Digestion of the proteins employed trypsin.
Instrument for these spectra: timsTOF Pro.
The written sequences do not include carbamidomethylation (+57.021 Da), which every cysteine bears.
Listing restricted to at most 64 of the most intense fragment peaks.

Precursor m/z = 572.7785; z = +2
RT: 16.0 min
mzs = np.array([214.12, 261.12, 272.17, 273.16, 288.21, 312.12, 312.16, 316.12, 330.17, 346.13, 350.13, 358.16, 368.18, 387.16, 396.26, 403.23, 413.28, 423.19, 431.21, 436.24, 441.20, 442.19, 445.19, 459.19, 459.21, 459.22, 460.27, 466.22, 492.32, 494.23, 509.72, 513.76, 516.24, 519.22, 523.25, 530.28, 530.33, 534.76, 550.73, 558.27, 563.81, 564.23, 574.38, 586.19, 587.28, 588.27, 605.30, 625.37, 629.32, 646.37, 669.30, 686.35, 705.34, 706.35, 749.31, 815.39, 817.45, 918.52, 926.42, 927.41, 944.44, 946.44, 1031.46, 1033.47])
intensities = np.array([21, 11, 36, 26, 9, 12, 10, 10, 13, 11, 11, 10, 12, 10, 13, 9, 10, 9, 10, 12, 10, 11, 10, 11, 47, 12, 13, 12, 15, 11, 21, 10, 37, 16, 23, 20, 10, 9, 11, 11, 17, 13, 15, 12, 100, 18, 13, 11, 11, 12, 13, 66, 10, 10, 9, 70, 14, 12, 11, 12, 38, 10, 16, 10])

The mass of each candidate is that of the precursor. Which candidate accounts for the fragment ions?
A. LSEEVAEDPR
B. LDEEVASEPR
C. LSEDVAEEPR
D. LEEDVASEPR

Option A.

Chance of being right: 0.99
Assignments: y2 at 272.17, y4 at 516.24, y5 at 587.28, y6 at 686.35, y7 at 815.39, y8 at 944.44, y9 at 1031.46, b3 at 330.17, b4 at 459.21, b5 at 558.27, b6 at 629.32, y8-H2O at 926.42, y8-NH3 at 927.41, b3-H2O at 312.16, b4-H2O at 441.20, a4 at 431.21, a5 at 530.28, internal SEEV at 445.19